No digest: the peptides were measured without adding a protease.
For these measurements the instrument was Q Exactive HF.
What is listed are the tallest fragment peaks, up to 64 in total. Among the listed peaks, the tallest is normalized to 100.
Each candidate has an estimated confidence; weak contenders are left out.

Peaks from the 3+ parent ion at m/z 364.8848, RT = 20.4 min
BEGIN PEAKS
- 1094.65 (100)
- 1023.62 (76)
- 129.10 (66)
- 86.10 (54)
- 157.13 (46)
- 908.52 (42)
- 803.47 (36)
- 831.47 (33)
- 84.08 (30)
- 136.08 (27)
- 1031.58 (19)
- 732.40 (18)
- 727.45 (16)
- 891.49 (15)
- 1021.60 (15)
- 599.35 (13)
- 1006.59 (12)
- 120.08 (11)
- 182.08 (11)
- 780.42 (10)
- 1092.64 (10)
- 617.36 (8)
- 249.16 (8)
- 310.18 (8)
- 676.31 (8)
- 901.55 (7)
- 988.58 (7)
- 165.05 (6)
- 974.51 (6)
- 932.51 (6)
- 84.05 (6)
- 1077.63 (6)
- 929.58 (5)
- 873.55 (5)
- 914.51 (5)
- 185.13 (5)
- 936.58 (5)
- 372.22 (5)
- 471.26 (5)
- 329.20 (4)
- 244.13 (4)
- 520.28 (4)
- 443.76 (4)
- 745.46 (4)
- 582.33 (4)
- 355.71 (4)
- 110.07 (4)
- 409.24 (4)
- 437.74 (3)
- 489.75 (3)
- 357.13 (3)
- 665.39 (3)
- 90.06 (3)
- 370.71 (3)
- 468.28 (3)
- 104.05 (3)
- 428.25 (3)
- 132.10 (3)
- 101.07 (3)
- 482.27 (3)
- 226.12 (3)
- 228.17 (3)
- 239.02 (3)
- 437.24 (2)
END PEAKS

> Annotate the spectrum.
86.10 = imm(L/I), 157.13 = a(2), 908.52 = y(7), 84.08 = imm(K-17), 136.08 = imm(Y), 891.49 = y(7)-17, 1021.60 = y(8), 182.08 = y(1), 780.42 = y(6), 1092.64 = precursor, 310.18 = y(2), 84.05 = imm(Q-17), 185.13 = b(2), 372.22 = KDK internal, 471.26 = DKQV internal, 520.28 = y(4)-17, 409.24 = y(3), 665.39 = y(5), 428.25 = b(4), 101.07 = imm(Q)

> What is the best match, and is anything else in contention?
AIKDKQVKY
Match confidence: almost certain
Other possibilities: none found

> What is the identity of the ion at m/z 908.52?
m/z 908.52 represents y(7), namely the last 7 residues (KDKQVKY), charge 1+.

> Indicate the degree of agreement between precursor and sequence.
theoretical_mz=364.8852; error=-1.2 ppm.

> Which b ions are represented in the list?
b2 and b4.